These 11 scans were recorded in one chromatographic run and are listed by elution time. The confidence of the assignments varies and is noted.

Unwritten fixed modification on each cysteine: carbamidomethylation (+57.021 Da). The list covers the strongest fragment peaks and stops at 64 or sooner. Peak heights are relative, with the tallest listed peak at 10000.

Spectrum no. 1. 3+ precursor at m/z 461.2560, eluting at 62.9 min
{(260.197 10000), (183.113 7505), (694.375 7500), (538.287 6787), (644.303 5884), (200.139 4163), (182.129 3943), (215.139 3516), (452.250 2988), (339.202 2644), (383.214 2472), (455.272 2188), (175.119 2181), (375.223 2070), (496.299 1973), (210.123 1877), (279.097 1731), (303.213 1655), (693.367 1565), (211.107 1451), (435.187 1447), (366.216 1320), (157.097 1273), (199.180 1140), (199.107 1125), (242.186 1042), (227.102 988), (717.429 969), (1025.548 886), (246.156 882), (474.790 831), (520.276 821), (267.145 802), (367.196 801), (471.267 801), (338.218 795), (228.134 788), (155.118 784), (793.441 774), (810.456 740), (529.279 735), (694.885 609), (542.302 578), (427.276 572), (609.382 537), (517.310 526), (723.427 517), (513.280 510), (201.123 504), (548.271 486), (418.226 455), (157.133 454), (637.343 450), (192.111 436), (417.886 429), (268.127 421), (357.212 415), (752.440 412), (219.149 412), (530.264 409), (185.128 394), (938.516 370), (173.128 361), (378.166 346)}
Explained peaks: none
Candidate: not identified
Observed mass: 1380.746 Da
Several fragments fit a peptide of similar m/z: MPESGASNLLHAR [z=3] - y1 = 175.119, y2 = 246.156, y3 = 383.214, y4 = 496.299, y5 = 609.382, y6 = 723.427, y7 = 810.456, y9 = 938.516, y10 = 1025.548

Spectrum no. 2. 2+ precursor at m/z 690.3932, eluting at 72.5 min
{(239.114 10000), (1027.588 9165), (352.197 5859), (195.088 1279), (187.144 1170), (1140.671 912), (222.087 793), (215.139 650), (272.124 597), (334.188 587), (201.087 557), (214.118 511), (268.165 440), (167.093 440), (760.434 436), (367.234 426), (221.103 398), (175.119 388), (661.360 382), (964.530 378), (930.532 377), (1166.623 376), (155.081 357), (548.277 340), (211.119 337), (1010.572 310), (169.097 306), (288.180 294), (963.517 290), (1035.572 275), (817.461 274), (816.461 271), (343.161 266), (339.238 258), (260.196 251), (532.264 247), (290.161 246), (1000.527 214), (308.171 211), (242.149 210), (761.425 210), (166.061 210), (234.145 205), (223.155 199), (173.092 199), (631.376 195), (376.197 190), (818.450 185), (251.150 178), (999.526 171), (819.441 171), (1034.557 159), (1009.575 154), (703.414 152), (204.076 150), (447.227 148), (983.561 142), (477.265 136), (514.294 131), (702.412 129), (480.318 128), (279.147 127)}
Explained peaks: none
Candidate: unassigned
Observed mass: 1378.772 Da
Several fragments fit a peptide of similar m/z: AAAEAFNAGNTVLK [z=2] - b3 = 214.118, y2 = 260.196, b4 = 343.161, y6 = 631.376, y7 = 702.412, y8 = 816.461, y10 = 1034.557

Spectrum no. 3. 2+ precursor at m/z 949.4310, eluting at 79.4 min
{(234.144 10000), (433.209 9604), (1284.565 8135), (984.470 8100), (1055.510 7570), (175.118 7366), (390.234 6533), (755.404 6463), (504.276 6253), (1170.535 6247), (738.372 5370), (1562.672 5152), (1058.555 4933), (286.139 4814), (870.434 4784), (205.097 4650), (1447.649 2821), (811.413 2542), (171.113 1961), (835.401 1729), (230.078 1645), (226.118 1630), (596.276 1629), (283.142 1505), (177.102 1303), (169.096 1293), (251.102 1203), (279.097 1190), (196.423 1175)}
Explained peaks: none
Candidate: no peptide assigned
Observed mass: 1896.847 Da

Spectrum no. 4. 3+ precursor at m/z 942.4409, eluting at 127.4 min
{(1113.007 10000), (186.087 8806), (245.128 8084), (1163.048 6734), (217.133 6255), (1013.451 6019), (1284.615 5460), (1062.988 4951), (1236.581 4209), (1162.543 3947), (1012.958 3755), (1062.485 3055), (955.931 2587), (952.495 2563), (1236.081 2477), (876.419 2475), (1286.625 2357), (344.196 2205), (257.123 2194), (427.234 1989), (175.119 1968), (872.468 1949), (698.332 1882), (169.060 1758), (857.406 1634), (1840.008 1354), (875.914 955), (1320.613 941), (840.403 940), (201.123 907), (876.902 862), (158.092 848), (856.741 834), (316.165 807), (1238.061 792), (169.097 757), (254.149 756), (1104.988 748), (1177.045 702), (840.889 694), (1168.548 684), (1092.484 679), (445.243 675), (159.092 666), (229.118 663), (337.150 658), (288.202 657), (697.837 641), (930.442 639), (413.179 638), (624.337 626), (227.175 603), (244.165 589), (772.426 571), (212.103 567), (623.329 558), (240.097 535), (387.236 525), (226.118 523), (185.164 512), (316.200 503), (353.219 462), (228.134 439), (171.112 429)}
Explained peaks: none
Candidate: unidentified
Observed mass: 2824.301 Da

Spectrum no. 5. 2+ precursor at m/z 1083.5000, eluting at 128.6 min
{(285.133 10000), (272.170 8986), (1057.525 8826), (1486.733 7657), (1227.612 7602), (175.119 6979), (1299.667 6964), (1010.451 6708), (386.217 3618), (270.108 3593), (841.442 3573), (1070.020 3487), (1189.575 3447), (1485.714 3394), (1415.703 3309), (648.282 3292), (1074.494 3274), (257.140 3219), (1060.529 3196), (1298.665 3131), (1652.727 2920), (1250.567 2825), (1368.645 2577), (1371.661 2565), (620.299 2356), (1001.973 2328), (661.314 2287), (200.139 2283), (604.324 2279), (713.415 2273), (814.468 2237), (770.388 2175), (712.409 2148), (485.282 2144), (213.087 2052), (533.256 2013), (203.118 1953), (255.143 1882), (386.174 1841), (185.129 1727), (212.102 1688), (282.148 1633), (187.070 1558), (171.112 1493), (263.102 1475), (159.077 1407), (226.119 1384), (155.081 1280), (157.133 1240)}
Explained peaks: none
Candidate: unidentified
Observed mass: 2164.985 Da

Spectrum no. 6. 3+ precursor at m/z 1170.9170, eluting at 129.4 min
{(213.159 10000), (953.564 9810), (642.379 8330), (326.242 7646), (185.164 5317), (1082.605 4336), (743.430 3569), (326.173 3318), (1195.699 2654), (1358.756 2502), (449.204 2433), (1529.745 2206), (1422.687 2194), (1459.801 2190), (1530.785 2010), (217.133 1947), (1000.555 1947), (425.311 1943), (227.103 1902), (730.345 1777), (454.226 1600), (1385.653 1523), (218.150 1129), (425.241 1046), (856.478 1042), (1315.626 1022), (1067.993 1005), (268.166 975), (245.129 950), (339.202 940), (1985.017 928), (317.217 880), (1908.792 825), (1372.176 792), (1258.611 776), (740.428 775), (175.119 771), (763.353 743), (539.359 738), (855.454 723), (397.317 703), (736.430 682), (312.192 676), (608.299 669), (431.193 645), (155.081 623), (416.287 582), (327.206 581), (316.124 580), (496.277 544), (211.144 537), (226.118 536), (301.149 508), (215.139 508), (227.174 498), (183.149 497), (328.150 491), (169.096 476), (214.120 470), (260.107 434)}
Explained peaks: none
Candidate: unknown
Observed mass: 3509.729 Da

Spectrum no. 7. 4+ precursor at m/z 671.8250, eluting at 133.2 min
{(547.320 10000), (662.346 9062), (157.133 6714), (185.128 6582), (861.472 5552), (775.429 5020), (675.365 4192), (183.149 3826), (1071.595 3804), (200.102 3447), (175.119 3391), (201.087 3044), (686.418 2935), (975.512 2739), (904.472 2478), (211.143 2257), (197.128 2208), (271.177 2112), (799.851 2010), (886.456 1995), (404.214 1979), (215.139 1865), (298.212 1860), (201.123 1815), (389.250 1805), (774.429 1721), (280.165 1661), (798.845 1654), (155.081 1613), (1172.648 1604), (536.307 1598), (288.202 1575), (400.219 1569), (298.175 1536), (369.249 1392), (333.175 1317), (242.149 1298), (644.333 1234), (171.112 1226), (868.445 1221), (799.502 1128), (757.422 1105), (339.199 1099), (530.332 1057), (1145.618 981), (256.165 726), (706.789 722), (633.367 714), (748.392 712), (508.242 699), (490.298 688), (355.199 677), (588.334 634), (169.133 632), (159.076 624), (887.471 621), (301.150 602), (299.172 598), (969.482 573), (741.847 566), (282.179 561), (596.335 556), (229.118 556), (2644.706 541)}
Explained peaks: none
Candidate: none found
Observed mass: 2683.271 Da
Several fragments fit a peptide of similar m/z: GAAVTPVLTGAAEEFVTPLSVSALAGEK [z=4] - b3 = 200.102, b4 = 299.172, y3 = 333.175, b5 = 400.219, y4 = 404.214, y6 = 588.334, y7 = 675.365, y9 = 861.472, y12 = 1172.648

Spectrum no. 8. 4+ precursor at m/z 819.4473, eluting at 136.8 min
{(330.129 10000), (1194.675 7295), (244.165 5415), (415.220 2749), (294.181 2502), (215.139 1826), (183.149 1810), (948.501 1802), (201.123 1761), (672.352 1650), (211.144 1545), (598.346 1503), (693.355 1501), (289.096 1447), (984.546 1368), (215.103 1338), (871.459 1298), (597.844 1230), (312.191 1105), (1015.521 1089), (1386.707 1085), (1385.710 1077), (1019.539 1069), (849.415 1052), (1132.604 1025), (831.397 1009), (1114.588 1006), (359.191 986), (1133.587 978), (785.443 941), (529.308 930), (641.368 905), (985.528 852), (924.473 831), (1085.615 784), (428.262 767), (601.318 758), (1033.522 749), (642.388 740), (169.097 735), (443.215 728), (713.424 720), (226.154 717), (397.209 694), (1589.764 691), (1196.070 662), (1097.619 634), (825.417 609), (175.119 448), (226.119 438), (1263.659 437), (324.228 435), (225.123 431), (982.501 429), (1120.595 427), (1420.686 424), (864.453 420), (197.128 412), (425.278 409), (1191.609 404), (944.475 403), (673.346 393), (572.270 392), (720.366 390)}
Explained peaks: none
Candidate: unidentified
Observed mass: 3273.760 Da
Several fragments fit a peptide of similar m/z: ELGPDTHVIAVCQPAPLTLAATAYLAELDPK [z=4] - y2 = 244.165, y3 = 359.191, b4 = 397.209, y5 = 601.318, y6 = 672.352, y7 = 785.443, b8 = 849.415, y8 = 948.501, y9 = 1019.539, y10 = 1120.595, b11 = 1132.604, b13 = 1420.686

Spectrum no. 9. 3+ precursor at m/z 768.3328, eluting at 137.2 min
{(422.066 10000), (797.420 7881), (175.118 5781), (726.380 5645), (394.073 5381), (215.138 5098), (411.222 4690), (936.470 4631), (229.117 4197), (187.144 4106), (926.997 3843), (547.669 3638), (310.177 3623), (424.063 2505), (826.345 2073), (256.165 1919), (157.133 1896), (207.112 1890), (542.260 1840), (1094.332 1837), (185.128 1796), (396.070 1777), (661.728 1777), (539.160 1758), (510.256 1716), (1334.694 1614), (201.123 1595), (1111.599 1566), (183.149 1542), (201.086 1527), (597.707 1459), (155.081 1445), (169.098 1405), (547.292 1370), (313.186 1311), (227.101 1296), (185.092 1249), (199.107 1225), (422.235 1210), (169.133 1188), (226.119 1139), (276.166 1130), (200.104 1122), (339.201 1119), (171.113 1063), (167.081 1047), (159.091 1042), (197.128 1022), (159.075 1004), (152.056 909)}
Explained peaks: none
Candidate: unidentified
Observed mass: 2301.977 Da

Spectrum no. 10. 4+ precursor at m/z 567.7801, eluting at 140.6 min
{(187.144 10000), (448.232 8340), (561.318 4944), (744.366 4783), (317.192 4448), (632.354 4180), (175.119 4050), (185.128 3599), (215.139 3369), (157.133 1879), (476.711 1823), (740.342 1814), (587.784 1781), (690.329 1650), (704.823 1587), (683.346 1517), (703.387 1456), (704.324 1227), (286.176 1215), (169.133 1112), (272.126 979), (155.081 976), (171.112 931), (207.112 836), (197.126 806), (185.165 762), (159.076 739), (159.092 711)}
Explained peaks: none
Candidate: unidentified
Observed mass: 2267.091 Da

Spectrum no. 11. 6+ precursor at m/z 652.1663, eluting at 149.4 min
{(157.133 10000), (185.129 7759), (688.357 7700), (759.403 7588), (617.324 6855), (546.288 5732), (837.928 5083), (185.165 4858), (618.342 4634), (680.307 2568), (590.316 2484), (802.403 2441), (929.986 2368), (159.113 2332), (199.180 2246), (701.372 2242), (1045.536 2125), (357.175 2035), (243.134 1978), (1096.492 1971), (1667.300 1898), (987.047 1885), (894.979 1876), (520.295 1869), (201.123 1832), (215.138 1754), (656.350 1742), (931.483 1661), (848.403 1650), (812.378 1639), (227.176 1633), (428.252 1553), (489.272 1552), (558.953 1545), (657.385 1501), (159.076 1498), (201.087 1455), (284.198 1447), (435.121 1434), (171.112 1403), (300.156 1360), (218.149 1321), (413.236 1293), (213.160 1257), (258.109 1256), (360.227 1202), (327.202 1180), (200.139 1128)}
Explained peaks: none
Candidate: unidentified
Observed mass: 3906.954 Da

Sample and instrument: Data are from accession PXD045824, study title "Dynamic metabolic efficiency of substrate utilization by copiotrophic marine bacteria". Species listed for the study: Alteromonas macleodii and Ruegeria pomeroyi DSS-3. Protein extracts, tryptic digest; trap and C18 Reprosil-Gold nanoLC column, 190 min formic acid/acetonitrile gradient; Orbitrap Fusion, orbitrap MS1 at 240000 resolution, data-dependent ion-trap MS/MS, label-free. Conditions of this sample: strain: DSS-3; material: cells; medium: acetate. Digestion protease: trypsin. Mass spectrometer: Orbitrap Fusion.